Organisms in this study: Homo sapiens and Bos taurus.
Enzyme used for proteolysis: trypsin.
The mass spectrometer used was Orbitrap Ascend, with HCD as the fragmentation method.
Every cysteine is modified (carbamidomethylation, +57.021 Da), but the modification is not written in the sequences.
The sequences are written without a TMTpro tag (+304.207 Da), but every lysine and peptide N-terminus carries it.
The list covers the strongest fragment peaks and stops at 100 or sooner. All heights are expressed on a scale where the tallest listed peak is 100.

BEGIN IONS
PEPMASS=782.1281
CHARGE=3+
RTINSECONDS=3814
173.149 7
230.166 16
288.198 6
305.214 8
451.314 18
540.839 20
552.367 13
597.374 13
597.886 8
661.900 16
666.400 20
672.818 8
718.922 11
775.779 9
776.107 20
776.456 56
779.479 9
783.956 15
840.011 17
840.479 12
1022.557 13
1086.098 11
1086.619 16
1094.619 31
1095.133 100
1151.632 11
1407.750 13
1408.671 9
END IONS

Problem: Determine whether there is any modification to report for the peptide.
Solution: No, none to report.

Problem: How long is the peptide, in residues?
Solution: 12 residues in total.

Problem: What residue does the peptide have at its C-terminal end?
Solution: Lysine, K.

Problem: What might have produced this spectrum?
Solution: KLTELENELNTK - 0.99

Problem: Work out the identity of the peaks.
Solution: 451.314 y1, 540.839 b4 2+, 552.367 y2, 597.374 b5 2+, 661.900 b6 2+, 666.400 y3, 718.922 b7 2+, 776.107 parent-H2O 3+, 776.456 parent-NH3 3+, 779.479 y4, 1022.557 y6, 1151.632 y7